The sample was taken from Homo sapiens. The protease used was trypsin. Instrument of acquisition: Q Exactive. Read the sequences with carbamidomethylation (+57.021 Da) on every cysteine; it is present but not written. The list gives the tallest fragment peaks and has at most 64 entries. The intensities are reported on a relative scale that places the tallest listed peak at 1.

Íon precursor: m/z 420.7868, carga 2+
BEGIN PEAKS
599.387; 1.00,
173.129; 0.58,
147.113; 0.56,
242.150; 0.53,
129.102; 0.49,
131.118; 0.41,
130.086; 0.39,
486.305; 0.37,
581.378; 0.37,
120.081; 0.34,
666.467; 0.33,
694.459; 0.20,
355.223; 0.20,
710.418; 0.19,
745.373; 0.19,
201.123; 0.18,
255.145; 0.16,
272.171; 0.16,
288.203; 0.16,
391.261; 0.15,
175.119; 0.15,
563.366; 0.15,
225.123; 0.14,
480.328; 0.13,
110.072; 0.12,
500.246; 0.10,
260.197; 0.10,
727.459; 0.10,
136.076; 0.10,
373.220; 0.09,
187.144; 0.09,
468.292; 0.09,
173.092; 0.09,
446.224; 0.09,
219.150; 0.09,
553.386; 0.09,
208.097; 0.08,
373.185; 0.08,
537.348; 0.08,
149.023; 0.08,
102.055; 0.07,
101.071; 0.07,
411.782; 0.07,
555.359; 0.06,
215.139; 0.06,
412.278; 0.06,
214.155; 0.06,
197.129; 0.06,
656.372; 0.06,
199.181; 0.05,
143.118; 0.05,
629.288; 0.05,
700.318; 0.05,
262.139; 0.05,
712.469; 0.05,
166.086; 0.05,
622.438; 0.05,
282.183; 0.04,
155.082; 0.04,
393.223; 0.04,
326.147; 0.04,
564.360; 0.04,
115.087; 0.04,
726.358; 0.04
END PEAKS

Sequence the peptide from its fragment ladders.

At charge 2+, a precursor m/z of 420.7868 gives a neutral mass of 839.559 Da.

With water plus a proton (19.018) as the starting point, the y ladder from the C-terminus reads:
y1 175.119: +156.101 = R
y2 272.171: +97.052 = P
y3 373.220: +101.049 = T
y4 486.305: +113.085 = L/I
y5 599.387: +113.082 = L/I
y6 712.469: +113.082 = L/I
Subtracting the last y ion from MH+: 128.10 = K

Spectrum assigned to KILLTPR (calc. 839.559 Da). The ladders do not distinguish L from I.

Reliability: near certain
Interpreted peaks: 175.119 -> y1 | 255.145 -> y2-NH3 | 272.171 -> y2 | 373.220 -> y3 | 411.782 -> parent-H2O²⁺ | 412.278 -> parent-NH3²⁺ | 468.292 -> y4-H2O | 486.305 -> y4 | 581.378 -> y5-H2O | 599.387 -> y5 | 694.459 -> y6-H2O | 712.469 -> y6